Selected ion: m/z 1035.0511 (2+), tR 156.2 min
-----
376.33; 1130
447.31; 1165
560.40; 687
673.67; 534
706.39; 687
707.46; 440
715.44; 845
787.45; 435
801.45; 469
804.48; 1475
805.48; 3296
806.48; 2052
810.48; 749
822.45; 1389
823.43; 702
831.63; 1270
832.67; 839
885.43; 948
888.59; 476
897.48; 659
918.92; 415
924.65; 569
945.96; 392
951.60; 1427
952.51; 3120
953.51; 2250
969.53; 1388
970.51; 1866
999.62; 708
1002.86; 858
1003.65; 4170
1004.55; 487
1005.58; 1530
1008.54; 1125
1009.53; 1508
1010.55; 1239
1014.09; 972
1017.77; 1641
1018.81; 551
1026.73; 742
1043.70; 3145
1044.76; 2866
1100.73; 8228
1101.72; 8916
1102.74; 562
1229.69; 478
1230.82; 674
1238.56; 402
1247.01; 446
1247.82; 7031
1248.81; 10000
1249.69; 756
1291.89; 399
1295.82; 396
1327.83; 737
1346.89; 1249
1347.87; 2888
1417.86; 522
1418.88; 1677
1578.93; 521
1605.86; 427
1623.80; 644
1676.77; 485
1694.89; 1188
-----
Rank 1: LYNTC[Carbamidomethyl]AVFGPDGTLLAK[TMT6plex] (confidence 0.99)
Modified residues: carbamidomethylation on C5 and a TMT 6/10/11-plex tag on K17
Elemental formula: C91[13C]4H150N21[15N]O27S
Theoretical neutral mass: 2068.0866 Da
Precursor mass error: +0.5 ppm
Intensity explained: 48%
Backbone bonds with an ion: 11 of 16
From protein: Omega-amidase NIT2 (NIT2, Q9NQR4)
Position in protein: 93-109
Precursor neutral mass: 2068.088 Da
Fragment annotation:
| m/z | ion |
|---|---|
| 376.33 | y1 |
| 447.31 | y2 |
| 560.40 | y3 |
| 673.67 | y4 |
| 706.39 | b6-NH3 |
| 804.48 | b7-H2O |
| 805.48 | b7-NH3 |
| 806.48 | b7-NH3 M+1 |
| 822.45 | b7 |
| 823.43 | b7 M+1 |
| 831.63 | y6 |
| 832.67 | y6 M+1 |
| 951.60 | b8-H2O |
| 952.51 | b8-NH3 |
| 953.51 | b8-NH3 M+1 |
| 969.53 | b8 |
| 1008.54 | b9-H2O |
| 1009.53 | b9-NH3 |
| 1043.70 | y8 |
| 1100.73 | y9 |
| 1229.69 | y10-H2O |
| 1230.82 | y10-NH3 |
| 1238.56 | b11 |
| 1247.82 | y10 |
| 1295.82 | b12 |
| 1346.89 | y11 |
| 1417.86 | y12 |
| 1605.86 | b15-NH3 |
| 1676.77 | b16-NH3 |

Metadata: The sample analysed here came from Homo sapiens. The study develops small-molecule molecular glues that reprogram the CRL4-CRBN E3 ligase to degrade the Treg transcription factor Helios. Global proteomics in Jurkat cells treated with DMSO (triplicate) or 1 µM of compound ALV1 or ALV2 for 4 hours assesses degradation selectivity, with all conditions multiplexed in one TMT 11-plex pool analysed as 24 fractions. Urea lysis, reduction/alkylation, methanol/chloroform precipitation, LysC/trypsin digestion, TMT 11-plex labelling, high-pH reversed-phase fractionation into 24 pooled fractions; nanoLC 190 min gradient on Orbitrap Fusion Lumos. The sample: run type: fraction series; strain: Jurkat; material: cells; health: T-cell acute lymphoblastic leukemia cell line; time: 4 hours; tmt channels: vehicle (DMSO) x3, ALV1 1 µM, ALV2 1 µM; fraction: 17. Proteins were subjected to digestion with trypsin. Note that the data were acquired on Orbitrap Fusion Lumos with CID fragmentation. Fragment tolerance: 0.5 m/z.